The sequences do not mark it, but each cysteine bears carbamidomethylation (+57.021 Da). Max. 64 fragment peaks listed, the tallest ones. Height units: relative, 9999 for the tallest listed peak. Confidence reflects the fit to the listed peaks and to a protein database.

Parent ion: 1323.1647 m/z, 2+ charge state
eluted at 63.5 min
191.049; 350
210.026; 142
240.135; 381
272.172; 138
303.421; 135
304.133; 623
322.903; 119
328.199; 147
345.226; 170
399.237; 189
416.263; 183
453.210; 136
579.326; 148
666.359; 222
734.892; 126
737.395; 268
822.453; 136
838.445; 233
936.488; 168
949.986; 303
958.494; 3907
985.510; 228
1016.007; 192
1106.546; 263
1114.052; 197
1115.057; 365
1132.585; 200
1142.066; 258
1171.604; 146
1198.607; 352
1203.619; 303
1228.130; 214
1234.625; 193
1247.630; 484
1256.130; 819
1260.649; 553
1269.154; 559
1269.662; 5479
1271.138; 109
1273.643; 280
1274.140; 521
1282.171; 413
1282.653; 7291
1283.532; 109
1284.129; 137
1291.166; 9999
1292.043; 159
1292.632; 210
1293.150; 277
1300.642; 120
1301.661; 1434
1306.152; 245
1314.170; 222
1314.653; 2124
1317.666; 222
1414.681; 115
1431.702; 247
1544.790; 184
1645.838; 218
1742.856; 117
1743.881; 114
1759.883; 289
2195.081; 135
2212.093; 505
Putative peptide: (+43.01)-M(+15.99)LLPTDRNTLNNAFFTASYAGLR (confidence 90%)
Molecular formula: C116H181N33O36S; Precursor mass error: +3.1 ppm; Protein: Short chain amide porin (NITINOP_2921, A0A0S4KUZ2); Position in protein: 153-175; Precursor neutral mass: 2644.315 Da
Peak identities: y3+ = 345.226, y4+ = 416.263, y5+ = 579.326, y6+ = 666.359, y7+ = 737.395, y8+ = 838.445, y9+ = 985.510, y10+ = 1132.585, y11+ = 1203.619, y12+ = 1317.666, y13+ = 1431.702, y14+ = 1544.790, y15+ = 1645.838, y16+ = 1759.883, y17++ = 958.494, y18++ = 1016.007, y20++ = 1115.057, y21++ = 1171.604, b1+ = 191.049, b2+ = 304.133, y3-NH3+ = 328.199, y4-NH3+ = 399.237, y12-NH3+ = 1300.642, y13-NH3+ = 1414.681, y16-NH3+ = 1742.856, y17-NH3++ = 949.986, b2-CH4SO+ = 240.135, b7-CH4SO+ = 822.453, b8-CH4SO+ = 936.488, b15-CH4SO+ = 1743.881, prec-CH4SO++ = 1291.166, prec-H2O++ = 1314.170, prec-NH3++ = 1314.653

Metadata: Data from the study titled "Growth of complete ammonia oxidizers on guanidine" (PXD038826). Sample species: Candidatus Nitrospira inopinata. Digested with trypsin. Acquisition: HCD on Q Exactive HF.